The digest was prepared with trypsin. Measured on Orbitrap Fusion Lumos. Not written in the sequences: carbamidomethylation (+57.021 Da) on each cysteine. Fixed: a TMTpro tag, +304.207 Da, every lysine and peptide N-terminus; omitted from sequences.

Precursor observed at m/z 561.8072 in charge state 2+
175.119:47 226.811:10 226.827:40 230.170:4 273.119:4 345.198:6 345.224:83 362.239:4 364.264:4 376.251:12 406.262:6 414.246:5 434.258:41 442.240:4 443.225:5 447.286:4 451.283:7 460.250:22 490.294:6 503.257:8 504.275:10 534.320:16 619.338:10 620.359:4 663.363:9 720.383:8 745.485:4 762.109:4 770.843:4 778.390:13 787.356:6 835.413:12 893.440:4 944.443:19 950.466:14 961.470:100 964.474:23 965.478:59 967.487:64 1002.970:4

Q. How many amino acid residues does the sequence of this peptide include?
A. 8 residues long.

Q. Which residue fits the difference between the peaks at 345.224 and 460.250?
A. A difference of 115.026 is observed; it matches asparagine (N) with deamidation, residue mass 115.027.

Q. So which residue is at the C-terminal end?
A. Arginine (R).

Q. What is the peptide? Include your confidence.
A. AASEN[Deamidated]GIR (confidence 99%)

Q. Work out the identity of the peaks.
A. {"345.224": "y3+", "175.119": "y1+", "460.250": "y4+", "534.320": "b3+", "778.390": "b5+", "835.413": "b6+", "376.251": "b1+", "663.363": "b4+", "443.225": "y4-NH3+", "447.286": "b2+", "442.240": "y4-H2O+"}